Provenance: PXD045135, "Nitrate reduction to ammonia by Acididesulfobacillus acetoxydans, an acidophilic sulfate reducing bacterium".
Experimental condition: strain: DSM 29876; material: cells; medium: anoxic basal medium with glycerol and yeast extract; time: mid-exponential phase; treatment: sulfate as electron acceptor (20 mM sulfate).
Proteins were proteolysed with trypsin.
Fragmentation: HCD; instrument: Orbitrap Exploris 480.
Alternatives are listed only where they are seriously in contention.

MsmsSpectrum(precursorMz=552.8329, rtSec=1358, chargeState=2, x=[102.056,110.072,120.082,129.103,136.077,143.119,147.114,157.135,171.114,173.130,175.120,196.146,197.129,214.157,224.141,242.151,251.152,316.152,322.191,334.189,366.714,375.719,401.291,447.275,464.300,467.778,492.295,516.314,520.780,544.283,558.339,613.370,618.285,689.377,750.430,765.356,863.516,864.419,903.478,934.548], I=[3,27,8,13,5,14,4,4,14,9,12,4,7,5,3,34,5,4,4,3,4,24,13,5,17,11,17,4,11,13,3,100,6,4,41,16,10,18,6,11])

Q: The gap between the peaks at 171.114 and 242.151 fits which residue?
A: A residue mass of 71.037, that of alanine (A), matches the observed gap of 71.037.

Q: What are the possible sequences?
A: {"GLALHPDLLR": 0.99}

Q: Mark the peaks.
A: 175.120: y1, 401.291: y3, 516.314: y4, 613.370: y5, 750.430: y6, 375.719: y6++, 863.516: y7, 934.548: y8, 467.778: y8++, 171.114: b2, 242.151: b3, 492.295: b5, 366.714: y6-H2O++, 224.141: b3-H2O, 143.119: a2, 214.157: a3, 464.300: a5, 251.152: internal LH, 322.191: internal ALH, 110.072: Imm-H

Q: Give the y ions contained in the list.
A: y1, y3, y4, y5, y6, y7 and y8.

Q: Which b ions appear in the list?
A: b2, b3 and b5.

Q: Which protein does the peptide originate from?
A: Phosphoglucomutase (DEACI_2489, A0A8S0X5N7), residues 215 to 224.